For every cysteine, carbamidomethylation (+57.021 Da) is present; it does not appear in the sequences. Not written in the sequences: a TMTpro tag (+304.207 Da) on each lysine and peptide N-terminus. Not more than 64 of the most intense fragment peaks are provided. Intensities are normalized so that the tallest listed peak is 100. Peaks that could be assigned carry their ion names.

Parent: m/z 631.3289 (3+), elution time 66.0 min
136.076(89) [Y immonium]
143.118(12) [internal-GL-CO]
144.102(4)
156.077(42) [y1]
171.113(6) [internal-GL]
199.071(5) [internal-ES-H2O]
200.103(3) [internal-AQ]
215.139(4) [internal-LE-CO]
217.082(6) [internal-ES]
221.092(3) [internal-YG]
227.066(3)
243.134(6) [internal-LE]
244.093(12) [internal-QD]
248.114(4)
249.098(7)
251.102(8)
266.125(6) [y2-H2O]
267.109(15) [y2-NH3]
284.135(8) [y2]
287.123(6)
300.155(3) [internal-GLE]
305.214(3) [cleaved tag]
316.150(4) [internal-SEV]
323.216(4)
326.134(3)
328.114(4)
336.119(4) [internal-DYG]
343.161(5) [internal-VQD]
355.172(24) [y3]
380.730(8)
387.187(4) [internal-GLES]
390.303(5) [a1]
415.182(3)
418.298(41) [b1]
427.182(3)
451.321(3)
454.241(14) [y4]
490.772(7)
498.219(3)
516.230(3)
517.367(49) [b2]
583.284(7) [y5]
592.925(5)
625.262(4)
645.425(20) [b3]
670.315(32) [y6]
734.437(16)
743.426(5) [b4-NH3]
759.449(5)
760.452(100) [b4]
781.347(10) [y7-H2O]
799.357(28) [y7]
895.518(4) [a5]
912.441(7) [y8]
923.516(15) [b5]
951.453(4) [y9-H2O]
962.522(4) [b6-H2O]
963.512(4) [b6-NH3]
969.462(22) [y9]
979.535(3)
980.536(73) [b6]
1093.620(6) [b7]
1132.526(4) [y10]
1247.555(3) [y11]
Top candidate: LVQDYGLESEVAQH
Reliability: 99%
Alternative assignments: n/a
Modified residues: only the fixed ones; Protein: Glycerol-3-phosphate dehydrogenase, mitochondrial (Gpd2, Q64521); Taxon: Mus musculus; Measured neutral mass: 1890.965 Da

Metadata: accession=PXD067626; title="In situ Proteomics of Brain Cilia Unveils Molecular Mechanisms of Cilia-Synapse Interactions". The sample is from Mus musculus. Sample conditions: extract: streptavidin-enriched biotinylated proteins; fraction: fraction 2. Proteolysis: trypsin. Fragmentation type: HCD.